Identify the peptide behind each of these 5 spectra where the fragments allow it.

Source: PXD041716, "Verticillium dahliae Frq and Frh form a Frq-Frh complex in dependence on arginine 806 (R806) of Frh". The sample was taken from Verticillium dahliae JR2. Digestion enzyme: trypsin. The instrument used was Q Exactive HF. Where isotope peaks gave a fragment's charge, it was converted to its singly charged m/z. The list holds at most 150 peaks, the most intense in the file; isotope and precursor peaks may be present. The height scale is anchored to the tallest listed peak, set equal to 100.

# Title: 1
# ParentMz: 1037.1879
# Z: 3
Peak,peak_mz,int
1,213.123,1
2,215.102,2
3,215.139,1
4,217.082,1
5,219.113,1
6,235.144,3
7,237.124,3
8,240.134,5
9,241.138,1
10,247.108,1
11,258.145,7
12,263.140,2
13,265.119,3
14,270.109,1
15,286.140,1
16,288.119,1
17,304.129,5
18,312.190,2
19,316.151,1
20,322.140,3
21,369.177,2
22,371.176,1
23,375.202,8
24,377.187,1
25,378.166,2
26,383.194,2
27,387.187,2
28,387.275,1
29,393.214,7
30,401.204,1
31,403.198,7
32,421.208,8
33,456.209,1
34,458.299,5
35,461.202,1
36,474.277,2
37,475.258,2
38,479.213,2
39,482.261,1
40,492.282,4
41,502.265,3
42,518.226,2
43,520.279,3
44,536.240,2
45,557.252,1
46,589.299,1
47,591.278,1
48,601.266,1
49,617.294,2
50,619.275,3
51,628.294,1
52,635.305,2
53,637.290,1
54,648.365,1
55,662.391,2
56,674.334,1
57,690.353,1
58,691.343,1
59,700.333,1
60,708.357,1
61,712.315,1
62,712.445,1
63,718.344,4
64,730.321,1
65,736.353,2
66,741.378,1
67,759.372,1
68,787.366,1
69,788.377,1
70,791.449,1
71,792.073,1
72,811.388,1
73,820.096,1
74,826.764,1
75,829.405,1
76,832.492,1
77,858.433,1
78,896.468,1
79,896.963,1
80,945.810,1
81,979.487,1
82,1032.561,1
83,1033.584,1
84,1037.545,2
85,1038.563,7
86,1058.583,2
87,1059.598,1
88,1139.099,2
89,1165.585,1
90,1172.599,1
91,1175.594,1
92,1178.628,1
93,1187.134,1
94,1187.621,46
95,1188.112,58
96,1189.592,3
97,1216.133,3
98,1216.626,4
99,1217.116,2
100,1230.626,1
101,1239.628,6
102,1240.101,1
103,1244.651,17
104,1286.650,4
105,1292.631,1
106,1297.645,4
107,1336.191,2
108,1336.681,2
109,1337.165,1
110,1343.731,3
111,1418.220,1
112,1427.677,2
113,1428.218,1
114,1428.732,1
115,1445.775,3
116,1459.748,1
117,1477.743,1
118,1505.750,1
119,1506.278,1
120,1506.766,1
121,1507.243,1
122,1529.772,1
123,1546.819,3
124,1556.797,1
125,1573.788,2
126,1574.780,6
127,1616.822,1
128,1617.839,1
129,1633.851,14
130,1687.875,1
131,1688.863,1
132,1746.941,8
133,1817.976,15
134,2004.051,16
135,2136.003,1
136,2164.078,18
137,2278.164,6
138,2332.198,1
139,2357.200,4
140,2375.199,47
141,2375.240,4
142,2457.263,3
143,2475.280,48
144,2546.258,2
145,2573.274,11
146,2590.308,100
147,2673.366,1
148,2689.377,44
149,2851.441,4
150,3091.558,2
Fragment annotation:
* 648.365 = y6
* 832.492 = y8 +IA
* 1058.583 = y10 +PE
* 1445.775 = y14
* 1546.819 = y15 +T
* 1633.851 = y16 +S
* 1746.941 = y17 +I
* 1817.976 = y18 +A
* 2004.051 = y19 +W
* 2164.078 = y20 +C[Carbamidomethyl]
* 1139.099 = y21^2 +L
* 1187.621 = y22^2 +P
* 2475.280 = y23 +T
* 2590.308 = y24 +D
* 2689.377 = y25 +V
* 1505.750 = y28^2 +GTY
* 258.145 = b3 +VGT
* 421.208 = b4 +Y
* 520.279 = b5 +V
* 635.305 = b6 +D
* 736.353 = b7 +T
* 1529.772 = y15-NH3
* 1616.822 = y16-NH3
* 2357.200 = y22-NH3
* 1178.628 = y22-H2O^2
* 2457.263 = y23-H2O
* 2573.274 = y24-NH3
* 1286.650 = y24-H2O^2
* 1336.191 = y25-H2O^2
* 240.134 = b3-H2O
* 403.198 = b4-H2O
* 502.265 = b5-H2O
* 617.294 = b6-H2O
* 718.344 = b7-H2O
* 393.214 = a4
* 492.282 = a5
* 708.357 = a7
* 215.102 = VD internal
* 217.082 = DT internal
* 235.144 = YV-CO internal
* 237.124 = TY-CO internal
* 247.108 = TY-H2O internal
* 263.140 = YV internal
* 265.119 = TY internal
* 304.129 = GTY-H2O internal
* 312.190 = TPL internal
* 316.151 = VDT internal
* 322.140 = GTY internal
* 371.176 = PLC[Carbamidomethyl] internal
* 378.166 = YVD internal
* 401.204 = EIAS internal
* 479.213 = TYVD internal
* 557.252 = PLC[Carbamidomethyl]W internal
* 628.294 = PLC[Carbamidomethyl]WA internal
* 741.378 = PLC[Carbamidomethyl]WAI internal
* 241.138 = b3-H2O+i
* 1188.112 = y22^2+i
* 1336.681 = y25-H2O^2+i
* 1617.839 = y16-NH3+i
Sequence: VGTYVDTPLC[Carbamidomethyl]WAISTGSSRPEIASVSSLR
Conf.: 99%
Other contenders: none found
Intensity explained: 71%; Bond coverage: 17 of 28; Observed mass: 3108.542 Da; Termini: one end was not made by the enzyme

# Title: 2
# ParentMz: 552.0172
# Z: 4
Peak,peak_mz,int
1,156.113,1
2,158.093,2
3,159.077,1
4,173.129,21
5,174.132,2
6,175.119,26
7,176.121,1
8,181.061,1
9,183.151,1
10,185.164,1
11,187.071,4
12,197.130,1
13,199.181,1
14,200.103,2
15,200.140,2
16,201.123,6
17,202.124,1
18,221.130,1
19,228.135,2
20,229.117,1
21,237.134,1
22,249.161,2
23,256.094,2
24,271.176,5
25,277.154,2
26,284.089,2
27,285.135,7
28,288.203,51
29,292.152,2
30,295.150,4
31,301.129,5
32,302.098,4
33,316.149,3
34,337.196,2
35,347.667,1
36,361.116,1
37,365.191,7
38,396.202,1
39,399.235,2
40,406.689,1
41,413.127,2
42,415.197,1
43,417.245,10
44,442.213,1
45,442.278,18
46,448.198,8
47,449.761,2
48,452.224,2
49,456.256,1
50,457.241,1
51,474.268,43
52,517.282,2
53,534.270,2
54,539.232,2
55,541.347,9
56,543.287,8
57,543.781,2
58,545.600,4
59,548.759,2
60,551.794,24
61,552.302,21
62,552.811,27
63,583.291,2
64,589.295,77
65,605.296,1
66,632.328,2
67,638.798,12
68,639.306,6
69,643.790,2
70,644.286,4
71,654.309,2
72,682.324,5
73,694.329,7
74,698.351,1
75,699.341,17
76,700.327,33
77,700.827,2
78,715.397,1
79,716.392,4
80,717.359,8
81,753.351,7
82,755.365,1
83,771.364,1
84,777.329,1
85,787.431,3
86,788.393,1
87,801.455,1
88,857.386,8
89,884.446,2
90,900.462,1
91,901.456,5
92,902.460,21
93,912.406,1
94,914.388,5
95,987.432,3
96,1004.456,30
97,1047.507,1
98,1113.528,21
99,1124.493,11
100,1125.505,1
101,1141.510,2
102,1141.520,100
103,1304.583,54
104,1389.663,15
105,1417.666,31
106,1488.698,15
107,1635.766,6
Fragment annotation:
* 175.119 = y1 +R
* 288.203 = y2 +I
* 417.245 = y3 +E
* 474.268 = y4 +G
* 589.295 = y5 +N[Deamidated]
* 295.150 = y5^2
* 717.359 = y6 +Q
* 788.393 = y7 +A
* 228.135 = b3 +AGV
* 365.191 = b4 +H
* 452.224 = b5 +S
* 694.329 = b7 +NQ
* 347.667 = b7^2
* 857.386 = b8 +Y
* 1004.456 = b9 +F
* 1141.520 = b10 +H
* 1304.583 = b11 +Y
* 1417.666 = b12 +L
* 1488.698 = b13 +A
* 158.093 = y1-NH3
* 271.176 = y2-NH3
* 399.235 = y3-H2O
* 456.256 = y4-H2O
* 457.241 = y4-NH3
* 699.341 = y6-H2O
* 700.327 = y6-NH3
* 771.364 = y7-NH3
* 884.446 = y8-NH3
* 1047.507 = y9-NH3
* 987.432 = b9-NH3
* 1124.493 = b10-NH3
* 643.790 = b11-H2O^2
* 644.286 = b11-NH3^2
* 200.140 = a3
* 337.196 = a4
* 1113.528 = a10
* 1389.663 = a12
* 159.077 = GE-CO internal
* 187.071 = GE internal
* 200.103 = AQ internal
* 237.134 = VH internal
* 249.161 = YL-CO internal
* 277.154 = YL internal
* 284.089 = N[Deamidated]GE-H2O internal
* 285.135 = FH internal
* 301.129 = HY internal
* 302.098 = N[Deamidated]GE internal
* 448.198 = YFH internal
* 176.121 = y1+i
* 1125.505 = b10-NH3+i
Sequence: AGVHSNQYFHYLAQN[Deamidated]GEIR
Conf.: 99%
Other contenders: none found
Intensity explained: 70%; Bond coverage: 15 of 18; Observed mass: 2204.040 Da

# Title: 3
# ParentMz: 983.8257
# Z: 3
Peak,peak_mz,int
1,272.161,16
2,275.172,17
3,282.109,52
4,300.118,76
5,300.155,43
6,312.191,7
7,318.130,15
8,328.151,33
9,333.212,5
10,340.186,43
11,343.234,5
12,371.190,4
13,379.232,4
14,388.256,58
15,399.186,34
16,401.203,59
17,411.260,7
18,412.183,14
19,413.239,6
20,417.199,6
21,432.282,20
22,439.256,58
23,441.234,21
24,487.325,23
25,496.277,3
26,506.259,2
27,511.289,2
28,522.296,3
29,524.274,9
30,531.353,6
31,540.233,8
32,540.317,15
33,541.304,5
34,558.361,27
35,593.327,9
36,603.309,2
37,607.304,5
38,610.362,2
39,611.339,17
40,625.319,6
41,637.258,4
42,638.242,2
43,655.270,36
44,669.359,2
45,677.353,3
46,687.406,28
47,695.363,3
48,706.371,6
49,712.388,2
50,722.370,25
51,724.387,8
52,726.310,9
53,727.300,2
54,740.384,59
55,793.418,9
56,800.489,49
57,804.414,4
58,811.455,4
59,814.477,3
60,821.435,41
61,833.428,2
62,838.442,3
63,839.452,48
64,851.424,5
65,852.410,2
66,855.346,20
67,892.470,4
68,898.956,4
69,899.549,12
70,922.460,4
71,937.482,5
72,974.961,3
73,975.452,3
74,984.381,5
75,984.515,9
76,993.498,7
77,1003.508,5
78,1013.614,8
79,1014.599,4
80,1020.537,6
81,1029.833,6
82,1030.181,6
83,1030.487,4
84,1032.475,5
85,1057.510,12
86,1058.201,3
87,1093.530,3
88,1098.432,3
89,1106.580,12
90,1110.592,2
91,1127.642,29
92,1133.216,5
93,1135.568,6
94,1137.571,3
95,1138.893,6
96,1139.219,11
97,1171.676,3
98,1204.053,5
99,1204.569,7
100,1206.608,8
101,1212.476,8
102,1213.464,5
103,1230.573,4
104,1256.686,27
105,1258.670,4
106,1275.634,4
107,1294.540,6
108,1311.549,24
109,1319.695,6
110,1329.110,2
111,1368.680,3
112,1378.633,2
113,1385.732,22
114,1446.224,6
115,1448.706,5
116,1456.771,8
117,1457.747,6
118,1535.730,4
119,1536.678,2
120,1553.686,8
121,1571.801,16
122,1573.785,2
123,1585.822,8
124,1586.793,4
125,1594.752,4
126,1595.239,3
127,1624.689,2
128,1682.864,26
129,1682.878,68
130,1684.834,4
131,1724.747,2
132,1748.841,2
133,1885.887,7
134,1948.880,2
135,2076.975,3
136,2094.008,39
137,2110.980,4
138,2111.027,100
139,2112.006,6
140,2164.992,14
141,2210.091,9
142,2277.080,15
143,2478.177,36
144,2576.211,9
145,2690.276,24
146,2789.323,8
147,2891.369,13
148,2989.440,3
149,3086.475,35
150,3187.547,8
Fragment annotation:
* 275.172 = y2 +QK
* 388.256 = y3 +L
* 487.325 = y4 +V
* 558.361 = y5 +A
* 687.406 = y6 +E
* 800.489 = y7 +L
* 899.549 = y8 +V
* 1127.642 = y10 +NN
* 1256.686 = y11 +E
* 1385.732 = y12 +E
* 1456.771 = y13 +A
* 1571.801 = y14 +D
* 2111.027 = y19
* 2210.091 = y20 +V
* 300.155 = b2 +[Carbamidomethyl]-LE
* 401.203 = b3 +T
* 611.339 = b5 +PI
* 740.384 = b6 +E
* 839.452 = b7 +V
* 2094.008 = y19-NH3
* 593.327 = b5-H2O
* 722.370 = b6-H2O
* 821.435 = b7-H2O
* 272.161 = a2
* 712.388 = a6
* 811.455 = a7
* 312.191 = TPI internal
* 328.151 = ETP internal
* 340.186 = PIE internal
* 412.183 = PQGE internal
* 413.239 = VLEA internal
* 439.256 = PIEV internal
* 441.234 = ETPI internal
* 655.270 = PQGEQD internal
Sequence: [Carbamidomethyl]-LETPIEVPQGEQDAEENNVLEAVLQK
Conf.: 70%
Other contenders: none found
Observed mass: 2948.455 Da

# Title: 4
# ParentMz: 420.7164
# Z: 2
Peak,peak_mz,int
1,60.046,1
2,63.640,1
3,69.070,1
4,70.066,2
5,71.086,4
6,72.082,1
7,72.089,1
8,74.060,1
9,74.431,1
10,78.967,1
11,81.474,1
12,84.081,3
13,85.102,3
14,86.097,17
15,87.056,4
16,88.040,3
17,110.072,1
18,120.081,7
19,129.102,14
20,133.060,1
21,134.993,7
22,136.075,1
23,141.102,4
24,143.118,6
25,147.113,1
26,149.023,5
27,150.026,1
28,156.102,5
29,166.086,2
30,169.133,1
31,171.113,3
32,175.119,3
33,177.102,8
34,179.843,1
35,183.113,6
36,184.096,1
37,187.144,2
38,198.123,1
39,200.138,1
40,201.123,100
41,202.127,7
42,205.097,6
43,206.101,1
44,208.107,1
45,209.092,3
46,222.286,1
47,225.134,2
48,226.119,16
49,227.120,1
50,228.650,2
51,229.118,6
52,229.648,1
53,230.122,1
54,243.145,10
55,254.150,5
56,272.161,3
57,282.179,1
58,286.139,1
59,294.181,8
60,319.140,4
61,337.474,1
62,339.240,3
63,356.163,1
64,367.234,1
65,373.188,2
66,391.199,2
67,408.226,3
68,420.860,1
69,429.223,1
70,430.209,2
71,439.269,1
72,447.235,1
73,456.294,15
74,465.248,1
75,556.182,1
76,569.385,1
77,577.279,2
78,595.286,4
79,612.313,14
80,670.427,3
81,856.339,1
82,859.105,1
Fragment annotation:
* 166.086 = y1 +F
* 294.181 = y2 +K
* 408.226 = y3 +N
* 612.313 = y5 +GF
* 229.118 = b2 +DI
* 286.139 = b3 +G
* 391.199 = y3-NH3
* 595.286 = y5-NH3
* 88.040 = a1
* 201.123 = a2
* 143.118 = IG-CO internal
* 171.113 = IG internal
* 177.102 = GF-CO internal
* 205.097 = GF internal
* 243.145 = NK internal
* 319.140 = GFN internal
* 447.235 = GFNK internal
* 84.081 = imm(K-NH3)
* 86.097 = imm(L/I)
* 87.056 = imm(N)
* 120.081 = imm(F)
* 202.127 = a2+i
* 206.101 = GF internal+i
* 230.122 = b2+i
Sequence: DIGFNKF
Conf.: 90%
Other contenders: none found
Intensity explained: 63%; Bond coverage: 5 of 6; Observed mass: 839.418 Da; Termini: one end was not made by the enzyme

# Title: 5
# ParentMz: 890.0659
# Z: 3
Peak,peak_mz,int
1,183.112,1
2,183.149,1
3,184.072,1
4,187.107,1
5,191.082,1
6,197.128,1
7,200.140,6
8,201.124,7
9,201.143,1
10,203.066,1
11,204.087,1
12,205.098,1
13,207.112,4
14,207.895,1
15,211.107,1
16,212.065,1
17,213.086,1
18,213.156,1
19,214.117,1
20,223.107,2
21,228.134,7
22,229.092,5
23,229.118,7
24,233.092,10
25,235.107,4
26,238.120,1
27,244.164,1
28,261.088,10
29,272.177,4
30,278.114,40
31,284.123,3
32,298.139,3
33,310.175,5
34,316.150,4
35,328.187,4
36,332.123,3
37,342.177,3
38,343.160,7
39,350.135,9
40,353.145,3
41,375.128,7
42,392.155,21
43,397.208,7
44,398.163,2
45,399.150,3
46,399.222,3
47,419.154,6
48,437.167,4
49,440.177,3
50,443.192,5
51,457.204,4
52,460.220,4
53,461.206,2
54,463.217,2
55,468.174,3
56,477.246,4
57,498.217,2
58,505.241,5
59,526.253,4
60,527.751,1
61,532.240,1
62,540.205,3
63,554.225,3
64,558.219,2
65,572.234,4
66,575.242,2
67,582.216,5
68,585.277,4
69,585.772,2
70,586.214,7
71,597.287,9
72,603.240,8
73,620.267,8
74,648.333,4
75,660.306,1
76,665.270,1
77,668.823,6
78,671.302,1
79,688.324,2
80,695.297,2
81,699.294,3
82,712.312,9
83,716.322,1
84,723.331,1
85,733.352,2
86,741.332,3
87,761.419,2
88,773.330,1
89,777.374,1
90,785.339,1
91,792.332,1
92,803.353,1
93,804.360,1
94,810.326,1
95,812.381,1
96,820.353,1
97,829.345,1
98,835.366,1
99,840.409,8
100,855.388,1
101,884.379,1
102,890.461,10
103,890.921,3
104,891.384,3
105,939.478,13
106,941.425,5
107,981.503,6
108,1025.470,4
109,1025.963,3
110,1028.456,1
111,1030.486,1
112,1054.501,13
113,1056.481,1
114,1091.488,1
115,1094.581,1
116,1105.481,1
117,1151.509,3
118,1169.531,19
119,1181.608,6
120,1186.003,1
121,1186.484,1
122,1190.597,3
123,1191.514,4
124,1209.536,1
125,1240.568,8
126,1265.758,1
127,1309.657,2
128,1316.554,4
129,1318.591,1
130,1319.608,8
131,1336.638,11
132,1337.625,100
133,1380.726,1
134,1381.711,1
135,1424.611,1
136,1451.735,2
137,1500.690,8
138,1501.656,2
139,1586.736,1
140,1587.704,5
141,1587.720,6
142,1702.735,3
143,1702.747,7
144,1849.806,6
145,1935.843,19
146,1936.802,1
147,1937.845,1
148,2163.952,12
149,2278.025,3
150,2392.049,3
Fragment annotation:
* 310.175 = y2 +YK
* 397.208 = y3 +S
* 526.253 = y4 +E
* 597.287 = y5 +A
* 712.312 = y6 +D
* 840.409 = y7 +K
* 939.478 = y8 +V
* 1054.501 = y9 +D
* 527.751 = y9^2
* 1336.638 = y12 +PAN
* 668.823 = y12^2
* 1586.736 = y14 +SY
* 1935.843 = y17 +SFD
* 2163.952 = y19 +DI
* 278.114 = b2 +YN
* 392.155 = b3 +N
* 505.241 = b4 +L
* 620.267 = b5 +D
* 733.352 = b6 +I
* 1319.608 = y12-NH3
* 660.306 = y12-NH3^2
* 261.088 = b2-NH3
* 375.128 = b3-NH3
* 603.240 = b5-NH3
* 716.322 = b6-NH3
* 803.353 = b7-NH3
* 1151.509 = b10-H2O
* 477.246 = a4
* 183.112 = IS-H2O internal
* 200.140 = NL-CO internal
* 201.124 = IS internal
* 203.066 = DS internal
* 207.112 = SF-CO internal
* 228.134 = NL internal
* 229.092 = NN internal
* 229.118 = LD internal
* 235.107 = SF internal
* 298.139 = DIS-H2O internal
* 316.150 = DIS internal
* 332.123 = SFD-H2O internal
* 342.177 = NNL internal
* 343.160 = NLD internal
* 350.135 = SFD internal
* 437.167 = SFDS internal
* 457.204 = NNLD internal
* 463.217 = DISF internal
* 201.143 = NL-CO internal+i
Sequence: YNNLDISFDSYPANDVKDAESYK
Conf.: 90%
Other contenders: none found
Intensity explained: 46%; Bond coverage: 15 of 22; Observed mass: 2667.176 Da; Termini: one end was not made by the enzyme